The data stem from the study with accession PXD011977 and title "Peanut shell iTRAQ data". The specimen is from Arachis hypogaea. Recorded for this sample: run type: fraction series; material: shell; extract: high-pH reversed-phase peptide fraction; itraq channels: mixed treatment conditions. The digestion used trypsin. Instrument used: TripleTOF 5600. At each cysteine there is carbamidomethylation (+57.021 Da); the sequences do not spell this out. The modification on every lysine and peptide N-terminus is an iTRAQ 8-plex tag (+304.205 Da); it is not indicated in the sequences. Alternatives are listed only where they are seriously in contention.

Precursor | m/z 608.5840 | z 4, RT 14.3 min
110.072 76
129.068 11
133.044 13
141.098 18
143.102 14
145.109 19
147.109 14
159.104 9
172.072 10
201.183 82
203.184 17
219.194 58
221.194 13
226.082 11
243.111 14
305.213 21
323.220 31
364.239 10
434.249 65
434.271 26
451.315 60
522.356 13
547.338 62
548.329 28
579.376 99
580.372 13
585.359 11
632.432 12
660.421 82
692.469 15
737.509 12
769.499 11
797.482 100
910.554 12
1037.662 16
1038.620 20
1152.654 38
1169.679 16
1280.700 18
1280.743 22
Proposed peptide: EILHIQGGQCGNQIGAK [99%]
Modified residues: only the fixed ones
Calculated monoisotopic mass: 2430.3263 Da
Error: -8.0 ppm
Matched intensity: 63%
Cleavages seen: 13 of 16
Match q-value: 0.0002
Observed mass: 2430.307 Da
Marked peaks:
b4 797.482
y3 579.376
b3 660.421
immonium H 110.072
b1 434.249
b2 547.338
y1 451.315
b8 1152.654
b7 2+ 548.329
b9 1280.743
cleaved tag 305.213
b6 1038.620
y4 692.469
y2 522.356
immonium C(cam) 133.044
a3 632.432
b5 910.554
internal GN 172.072